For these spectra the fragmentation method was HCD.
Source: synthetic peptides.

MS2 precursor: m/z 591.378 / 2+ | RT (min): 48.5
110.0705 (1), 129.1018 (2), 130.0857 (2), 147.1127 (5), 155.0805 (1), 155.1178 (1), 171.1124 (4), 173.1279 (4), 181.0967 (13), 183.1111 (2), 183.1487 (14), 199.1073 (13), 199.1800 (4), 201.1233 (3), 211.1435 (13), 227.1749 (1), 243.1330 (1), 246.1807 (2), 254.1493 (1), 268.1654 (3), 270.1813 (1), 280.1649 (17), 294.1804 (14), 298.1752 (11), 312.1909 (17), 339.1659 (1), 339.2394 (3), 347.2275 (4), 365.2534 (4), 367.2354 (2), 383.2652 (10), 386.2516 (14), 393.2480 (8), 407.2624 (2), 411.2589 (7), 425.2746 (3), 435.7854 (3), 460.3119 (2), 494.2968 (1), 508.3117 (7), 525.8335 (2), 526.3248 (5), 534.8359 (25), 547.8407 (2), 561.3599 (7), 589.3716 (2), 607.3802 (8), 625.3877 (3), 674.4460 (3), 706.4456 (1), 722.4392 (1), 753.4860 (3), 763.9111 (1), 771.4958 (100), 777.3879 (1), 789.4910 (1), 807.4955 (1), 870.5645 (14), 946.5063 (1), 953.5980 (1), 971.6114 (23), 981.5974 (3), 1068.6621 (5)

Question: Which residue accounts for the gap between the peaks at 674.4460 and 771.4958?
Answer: The difference is 97.0498, which corresponds to proline (P), residue mass 97.0528.

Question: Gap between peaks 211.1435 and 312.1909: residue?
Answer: gap=101.0474; residue=threonine (T); residue mass=101.0477

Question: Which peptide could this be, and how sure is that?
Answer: LPTVPITLTVK
Reliability: very high
Alternatives: none

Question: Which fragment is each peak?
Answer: 129.1018 [y1-18], 130.0857 [y1-17], 147.1127 [y1], 171.1124 [internal-PT-28], 173.1279 [internal-TV-28], 181.0967 [internal-PT-18], 183.1111 [internal-TV-18], 183.1487 [a2], 199.1073 [internal-PT], 201.1233 [internal-TV], 211.1435 [b2], 246.1807 [y2], 280.1649 [internal-PTV-18], 294.1804 [b3-18], 298.1752 [internal-PTV], 312.1909 [b3], 347.2275 [y3], 383.2652 [a4], 386.2516 [y7^2+], 393.2480 [b4-18], 411.2589 [b4], 425.2746 [internal-PITL], 435.7854 [y8^2+], 460.3119 [y4], 508.3117 [b5], 525.8335 [y10-18^2+], 526.3248 [y10-17^2+], 534.8359 [y10^2+], 561.3599 [y5], 625.3877 [internal-PITLTV], 674.4460 [y6], 722.4392 [b7], 753.4860 [y7-18], 771.4958 [y7], 870.5645 [y8], 953.5980 [y9-18], 971.6114 [y9], 1068.6621 [y10]

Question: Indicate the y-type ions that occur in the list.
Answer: y1, y2, y3, y4, y5, y6, y7, y8, y9 and y10.

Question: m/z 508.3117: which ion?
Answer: Identity of m/z 508.3117: b5 - the first 5 residues (LPTVP), charge 1+.

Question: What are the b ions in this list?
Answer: b2, b3, b4, b5 and b7.